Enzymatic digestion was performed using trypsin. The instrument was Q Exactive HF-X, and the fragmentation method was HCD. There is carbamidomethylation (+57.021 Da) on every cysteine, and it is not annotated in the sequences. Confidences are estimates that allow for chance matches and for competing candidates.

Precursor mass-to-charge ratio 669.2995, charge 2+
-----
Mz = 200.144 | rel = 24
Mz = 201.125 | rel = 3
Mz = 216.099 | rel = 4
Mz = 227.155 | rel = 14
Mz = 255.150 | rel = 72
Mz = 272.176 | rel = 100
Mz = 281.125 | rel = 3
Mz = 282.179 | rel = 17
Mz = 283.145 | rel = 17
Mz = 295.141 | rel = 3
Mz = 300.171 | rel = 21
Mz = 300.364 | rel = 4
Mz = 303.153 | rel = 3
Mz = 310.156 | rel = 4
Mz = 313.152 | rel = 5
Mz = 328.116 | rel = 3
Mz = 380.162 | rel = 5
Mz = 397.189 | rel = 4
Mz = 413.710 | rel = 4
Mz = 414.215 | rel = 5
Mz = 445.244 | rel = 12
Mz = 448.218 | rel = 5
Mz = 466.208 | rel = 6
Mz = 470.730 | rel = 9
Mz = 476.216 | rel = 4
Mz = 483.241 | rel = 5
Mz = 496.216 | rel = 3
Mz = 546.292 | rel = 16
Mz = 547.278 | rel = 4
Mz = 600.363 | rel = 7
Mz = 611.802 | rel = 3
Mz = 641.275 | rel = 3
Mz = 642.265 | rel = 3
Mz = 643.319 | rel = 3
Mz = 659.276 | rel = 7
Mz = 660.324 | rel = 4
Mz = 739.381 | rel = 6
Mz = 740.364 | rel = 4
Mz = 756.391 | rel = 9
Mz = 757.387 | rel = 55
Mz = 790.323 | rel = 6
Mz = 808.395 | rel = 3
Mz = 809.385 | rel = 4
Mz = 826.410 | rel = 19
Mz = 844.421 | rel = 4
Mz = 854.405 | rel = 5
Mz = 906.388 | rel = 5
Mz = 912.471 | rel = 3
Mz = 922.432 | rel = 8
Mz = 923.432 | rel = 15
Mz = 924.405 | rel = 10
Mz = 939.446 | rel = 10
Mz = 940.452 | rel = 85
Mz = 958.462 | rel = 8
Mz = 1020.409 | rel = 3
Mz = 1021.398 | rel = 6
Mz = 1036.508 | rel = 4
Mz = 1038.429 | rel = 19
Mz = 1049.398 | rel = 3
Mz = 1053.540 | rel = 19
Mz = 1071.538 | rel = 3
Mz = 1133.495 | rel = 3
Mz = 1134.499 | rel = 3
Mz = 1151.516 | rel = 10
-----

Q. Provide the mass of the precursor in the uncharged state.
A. Neutral mass: 1336.584 Da; formula: (m/z − 1.00728) × 2.

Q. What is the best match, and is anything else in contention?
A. WLNS[Phospho]PNTYMK[Label:2H(4)]
Probability correct: 99%

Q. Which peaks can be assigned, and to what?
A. [(216.099, "int(NT)"), (272.176, "a2"), (282.179, "y2"), (295.141, "int(PNT-H2O)"), (300.171, "b2"), (313.152, "int(PNT)"), (397.189, "b3-NH3"), (413.710, "y7-H3PO4²⁺"), (414.215, "b3"), (445.244, "y3"), (470.730, "y8-H3PO4²⁺"), (476.216, "int(PNTY)"), (483.241, "b4-H3PO4"), (546.292, "y4"), (739.381, "y6-H2O"), (740.364, "y6-NH3"), (757.387, "y6"), (826.410, "y7-H3PO4"), (940.452, "y8-H3PO4"), (1020.409, "y8-H2O"), (1021.398, "y8-NH3"), (1038.429, "y8"), (1053.540, "y9-H3PO4"), (1133.495, "y9-H2O"), (1134.499, "y9-H2O iso1"), (1151.516, "y9")]

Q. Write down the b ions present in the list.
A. b2 and b3.